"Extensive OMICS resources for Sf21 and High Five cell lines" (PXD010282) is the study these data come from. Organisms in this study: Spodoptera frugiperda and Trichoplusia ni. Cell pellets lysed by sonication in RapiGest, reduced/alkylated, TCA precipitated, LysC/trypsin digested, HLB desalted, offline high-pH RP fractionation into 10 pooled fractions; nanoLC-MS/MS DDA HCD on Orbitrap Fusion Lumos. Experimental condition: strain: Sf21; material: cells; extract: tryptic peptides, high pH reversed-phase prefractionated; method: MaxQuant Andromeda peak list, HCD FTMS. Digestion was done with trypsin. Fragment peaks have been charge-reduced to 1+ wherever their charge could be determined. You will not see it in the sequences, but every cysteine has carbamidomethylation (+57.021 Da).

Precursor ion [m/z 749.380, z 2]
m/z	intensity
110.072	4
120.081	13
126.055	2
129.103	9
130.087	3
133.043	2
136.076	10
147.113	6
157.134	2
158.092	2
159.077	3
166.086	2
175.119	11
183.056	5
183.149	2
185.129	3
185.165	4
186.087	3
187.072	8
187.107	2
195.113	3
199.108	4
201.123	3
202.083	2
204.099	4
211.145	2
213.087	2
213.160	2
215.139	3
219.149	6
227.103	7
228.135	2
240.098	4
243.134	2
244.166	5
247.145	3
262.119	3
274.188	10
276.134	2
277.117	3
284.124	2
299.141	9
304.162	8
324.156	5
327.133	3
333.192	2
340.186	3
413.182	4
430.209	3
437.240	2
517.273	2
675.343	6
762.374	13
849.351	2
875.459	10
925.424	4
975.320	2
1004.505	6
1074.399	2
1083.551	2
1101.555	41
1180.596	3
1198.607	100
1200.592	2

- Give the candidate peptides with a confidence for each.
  {"GEIPPELSGTGGEVR": "99%"}

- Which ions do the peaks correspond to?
  175.119 -> y1 | 274.188 -> y2 | 517.273 -> y5 | 675.343 -> y7 | 762.374 -> y8 | 875.459 -> y9 | 1004.505 -> y10 | 1101.555 -> y11 | 1198.607 -> y12 | 187.072 -> b2 | 158.092 -> y1-NH3 | 1083.551 -> y11-H2O | 1180.596 -> y12-H2O | 159.077 -> a2 | 183.149 -> int. IP-CO | 195.113 -> int. PP | 199.108 -> int. PE-CO | 201.123 -> int. LS | 211.145 -> int. IP | 215.139 -> int. EI-CO | 227.103 -> int. PE | 243.134 -> int. EI | 324.156 -> int. PPE | 340.186 -> int. EIP | 437.240 -> int. EIPP

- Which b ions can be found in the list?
  b2.

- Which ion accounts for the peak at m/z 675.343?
  The ion observed at m/z 675.343 is y7. It represents the last 7 residues (GTGGEVR), charge 1+.

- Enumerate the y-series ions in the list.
  y1, y2, y5, y7, y8, y9, y10, y11 and y12.

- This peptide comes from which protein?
  SFRICE_006137 (SFRICE_006137, A0A2H1VIJ3, Spodoptera frugiperda), residues 333 to 347; number of other genes with the same peptide: 1.